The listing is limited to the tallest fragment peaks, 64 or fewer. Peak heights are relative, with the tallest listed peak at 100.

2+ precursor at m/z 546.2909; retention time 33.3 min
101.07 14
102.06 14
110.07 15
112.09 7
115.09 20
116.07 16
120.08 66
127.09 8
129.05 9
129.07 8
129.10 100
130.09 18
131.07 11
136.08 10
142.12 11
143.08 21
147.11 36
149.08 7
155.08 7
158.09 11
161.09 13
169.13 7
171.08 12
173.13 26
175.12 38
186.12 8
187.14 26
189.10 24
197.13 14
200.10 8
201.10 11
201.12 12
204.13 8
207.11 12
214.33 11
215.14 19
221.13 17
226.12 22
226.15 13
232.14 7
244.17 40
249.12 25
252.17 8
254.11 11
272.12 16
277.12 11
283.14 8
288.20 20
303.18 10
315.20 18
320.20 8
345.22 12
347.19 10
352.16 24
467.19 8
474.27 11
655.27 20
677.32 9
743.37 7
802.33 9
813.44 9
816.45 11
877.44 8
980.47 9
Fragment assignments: 129.10 (y(1)-H2O), 147.11 (y(1)), 187.14 (a(2)), 215.14 (b(2)), 130.09 (y(1)-NH3), 102.06 (immonium E), 197.13 (b(2)-H2O), 101.07 (immonium Q), 347.19 (y(3)), 813.44 (y(8)-CH4SO), 877.44 (y(8))
Rank 1: LTAM[Oxidation]QALAEK (prob. 0.90)
Chemical formula: C46H82N12O16S
Error: -1.8 ppm
Share of listed intensity explained: 26%
Bonds covered: 3 of 9
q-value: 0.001
Taxon: Mus musculus
Neutral mass: 1090.567 Da

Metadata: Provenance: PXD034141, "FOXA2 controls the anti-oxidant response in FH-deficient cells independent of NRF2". The sample comes from Mus musculus. Sample details: strain: Fh1fl/fl cell line; material: cells; genotype: wild type (Fh1 floxed); time: 48 hours culture; extract: RIME immunoprecipitation, on-bead tryptic digest. Peptides were generated by digestion with trypsin. Tandem mass spectra were obtained on Q Exactive HF by means of HCD fragmentation.